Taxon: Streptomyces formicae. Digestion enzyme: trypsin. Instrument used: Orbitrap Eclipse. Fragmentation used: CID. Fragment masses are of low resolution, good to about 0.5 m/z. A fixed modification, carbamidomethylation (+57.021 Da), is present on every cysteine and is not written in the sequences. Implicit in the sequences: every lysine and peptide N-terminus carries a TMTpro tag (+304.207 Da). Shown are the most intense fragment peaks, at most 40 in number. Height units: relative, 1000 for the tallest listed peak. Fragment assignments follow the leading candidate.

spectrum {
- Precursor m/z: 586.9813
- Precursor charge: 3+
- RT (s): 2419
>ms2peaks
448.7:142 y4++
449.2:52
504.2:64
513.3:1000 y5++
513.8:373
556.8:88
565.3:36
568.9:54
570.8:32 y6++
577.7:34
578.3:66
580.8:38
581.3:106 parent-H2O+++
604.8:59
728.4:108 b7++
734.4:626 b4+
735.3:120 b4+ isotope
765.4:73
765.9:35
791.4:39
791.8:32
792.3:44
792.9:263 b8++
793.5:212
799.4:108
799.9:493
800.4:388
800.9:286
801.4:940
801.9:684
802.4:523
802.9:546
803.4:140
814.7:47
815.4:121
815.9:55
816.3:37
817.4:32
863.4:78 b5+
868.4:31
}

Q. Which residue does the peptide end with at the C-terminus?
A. Arginine, symbol R.

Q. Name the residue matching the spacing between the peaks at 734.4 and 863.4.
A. A gap of 129.0 fits glutamate (E), residue mass 129.0.

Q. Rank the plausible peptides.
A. NSIDECKER, probability 0.99

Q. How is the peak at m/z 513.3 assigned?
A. Identity of m/z 513.3: y5++ - the last 5 residues (ECKER), charge 2+.

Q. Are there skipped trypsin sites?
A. 1 left uncut: after K7.

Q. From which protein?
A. DNA-directed RNA polymerase subunit beta (rpoB, A0A291QE99), residues 105 to 113.

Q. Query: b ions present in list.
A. b4, b5, b7 and b8.